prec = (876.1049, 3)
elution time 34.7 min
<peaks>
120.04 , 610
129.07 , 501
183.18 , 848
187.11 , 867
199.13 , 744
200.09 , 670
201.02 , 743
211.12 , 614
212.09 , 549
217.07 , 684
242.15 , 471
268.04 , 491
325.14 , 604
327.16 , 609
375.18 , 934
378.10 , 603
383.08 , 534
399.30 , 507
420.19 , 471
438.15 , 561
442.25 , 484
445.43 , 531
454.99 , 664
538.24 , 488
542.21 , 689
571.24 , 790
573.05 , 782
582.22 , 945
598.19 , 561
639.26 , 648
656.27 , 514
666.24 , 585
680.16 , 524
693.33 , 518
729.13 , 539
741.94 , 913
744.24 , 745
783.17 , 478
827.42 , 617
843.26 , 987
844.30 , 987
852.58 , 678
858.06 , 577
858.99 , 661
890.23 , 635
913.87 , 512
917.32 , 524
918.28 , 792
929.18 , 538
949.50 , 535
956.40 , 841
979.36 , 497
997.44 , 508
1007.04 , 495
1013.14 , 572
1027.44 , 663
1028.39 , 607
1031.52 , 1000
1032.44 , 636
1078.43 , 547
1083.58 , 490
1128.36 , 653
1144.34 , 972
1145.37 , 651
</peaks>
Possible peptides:
* SGAAGGGGTMLGNLPLGSTALGFYTPMK, probability 90%
Calculated monoisotopic mass: 2625.2931 Da; Precursor mass error: -0.1 ppm; Matched intensity: 27%; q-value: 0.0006; From protein: Protein phosphatase 1-binding protein Bifocal (bif, Q962F2); Location: 1090-1117; Neutral mass: 2625.293 Da; Order taken from the database: S1-G12, P15-S18, G22-F23, Y24-T25, P26-K28
Marked peaks:
ion	m/z
y_3	375.18
y_5	639.26
y_7	843.26
y_8	956.40
y_9	1027.44
y_10	1128.36
y_14++	741.94
b_12	917.32
b_13	1031.52
b_14	1144.34
b_14++	573.05
y_1-H2O	129.07
F immonium	120.04
b_13 isotope	1032.44
b_14 isotope	1145.37

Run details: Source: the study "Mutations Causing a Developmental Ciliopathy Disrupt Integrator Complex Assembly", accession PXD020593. Species listed for the study: Drosophila melanogaster and Homo sapiens. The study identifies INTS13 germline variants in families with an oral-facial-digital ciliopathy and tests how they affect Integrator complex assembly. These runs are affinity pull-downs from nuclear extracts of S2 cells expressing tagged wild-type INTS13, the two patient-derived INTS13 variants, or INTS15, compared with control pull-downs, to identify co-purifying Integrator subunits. Recorded for this sample: strain: S2. Protein cleavage by trypsin. The experiment used Orbitrap Fusion as its mass spectrometer. Fragments were measured at unit resolution, so match them within 0.5 m/z.